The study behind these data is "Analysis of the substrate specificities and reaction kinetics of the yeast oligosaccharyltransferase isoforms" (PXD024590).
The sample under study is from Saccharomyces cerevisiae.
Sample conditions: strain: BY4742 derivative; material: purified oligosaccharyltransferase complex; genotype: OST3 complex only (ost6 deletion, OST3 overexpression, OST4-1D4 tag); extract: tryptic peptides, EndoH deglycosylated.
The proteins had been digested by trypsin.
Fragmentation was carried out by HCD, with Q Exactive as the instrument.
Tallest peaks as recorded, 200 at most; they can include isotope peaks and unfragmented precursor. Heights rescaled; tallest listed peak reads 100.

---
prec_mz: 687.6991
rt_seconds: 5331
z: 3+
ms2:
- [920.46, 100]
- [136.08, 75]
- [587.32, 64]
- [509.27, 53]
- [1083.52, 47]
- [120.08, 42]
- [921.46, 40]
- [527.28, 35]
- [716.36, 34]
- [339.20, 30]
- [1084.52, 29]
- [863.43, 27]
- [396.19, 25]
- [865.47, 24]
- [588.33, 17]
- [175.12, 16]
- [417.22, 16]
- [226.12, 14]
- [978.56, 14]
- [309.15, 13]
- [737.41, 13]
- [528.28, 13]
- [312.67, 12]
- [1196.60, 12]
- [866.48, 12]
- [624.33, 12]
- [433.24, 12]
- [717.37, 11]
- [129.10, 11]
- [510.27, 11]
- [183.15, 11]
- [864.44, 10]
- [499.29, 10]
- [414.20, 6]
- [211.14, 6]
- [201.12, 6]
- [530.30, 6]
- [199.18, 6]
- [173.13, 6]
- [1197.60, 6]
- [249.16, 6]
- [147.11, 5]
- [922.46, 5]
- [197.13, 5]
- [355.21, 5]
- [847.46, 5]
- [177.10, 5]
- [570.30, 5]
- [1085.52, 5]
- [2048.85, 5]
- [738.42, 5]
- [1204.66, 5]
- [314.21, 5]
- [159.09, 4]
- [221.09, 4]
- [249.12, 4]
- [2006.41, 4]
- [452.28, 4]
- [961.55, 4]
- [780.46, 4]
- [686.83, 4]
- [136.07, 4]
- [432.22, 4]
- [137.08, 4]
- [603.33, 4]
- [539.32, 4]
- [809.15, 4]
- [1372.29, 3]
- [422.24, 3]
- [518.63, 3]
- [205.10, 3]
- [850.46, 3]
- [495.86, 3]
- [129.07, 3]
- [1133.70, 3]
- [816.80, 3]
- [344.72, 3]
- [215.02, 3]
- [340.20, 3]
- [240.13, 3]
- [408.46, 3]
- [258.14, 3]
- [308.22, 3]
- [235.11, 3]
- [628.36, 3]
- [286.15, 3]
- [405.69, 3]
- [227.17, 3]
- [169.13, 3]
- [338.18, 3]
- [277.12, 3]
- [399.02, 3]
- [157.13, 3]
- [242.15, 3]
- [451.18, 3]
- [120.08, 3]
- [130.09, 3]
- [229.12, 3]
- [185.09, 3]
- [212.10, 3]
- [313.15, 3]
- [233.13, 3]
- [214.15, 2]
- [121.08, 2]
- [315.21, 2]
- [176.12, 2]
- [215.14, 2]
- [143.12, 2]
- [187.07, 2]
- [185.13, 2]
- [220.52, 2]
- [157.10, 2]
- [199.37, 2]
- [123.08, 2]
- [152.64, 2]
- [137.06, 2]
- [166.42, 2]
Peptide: SPQTIPIQIYGFEGLNQR [99%]
PTMs: none | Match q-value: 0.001 | Protein's organism: Saccharomyces cerevisiae
Fragment matches: 175.12 = y1; 417.22 = y3; 530.30 = y4; 587.32 = y5; 716.36 = y6; 863.43 = y7; 432.22 = y7++; 920.46 = y8; 1083.52 = y9; 1196.60 = y10; 185.09 = b2; 414.20 = b4; 527.28 = b5; 624.33 = b6; 737.41 = b7; 865.47 = b8; 978.56 = b9; 286.15 = y2-NH3; 570.30 = y5-NH3; 396.19 = b4-H2O; 509.27 = b5-H2O; 847.46 = b8-H2O; 157.10 = a2; 499.29 = a5; 177.10 = internal-GF-CO; 183.15 = internal-IP-CO; 187.07 = internal-EG; 197.13 = internal-TI-H2O; 205.10 = internal-GF; 211.14 = internal-IP; 214.15 = internal-IQ-CO; 215.14 = internal-TI; 221.09 = internal-YG; 226.12 = internal-PQ; 242.15 = internal-IQ; 249.12 = internal-FE-CO; 277.12 = internal-FE; 339.20 = internal-PIQ; 452.28 = internal-IPIQ; 120.08 = Imm-F; 136.08 = Imm-Y; 121.08 = Imm-F isotope; 137.08 = Imm-Y isotope; 176.12 = y1 isotope; 340.20 = internal-PIQ isotope; 510.27 = b5-H2O isotope; 528.28 = b5 isotope; 588.33 = y5 isotope; 717.37 = y6 isotope; 738.42 = b7 isotope; 864.44 = y7 isotope; 866.48 = b8 isotope; 921.46 = y8 isotope; 922.46 = y8 2nd isotope; 1084.52 = y9 isotope; 1085.52 = y9 2nd isotope; 1197.60 = y10 isotope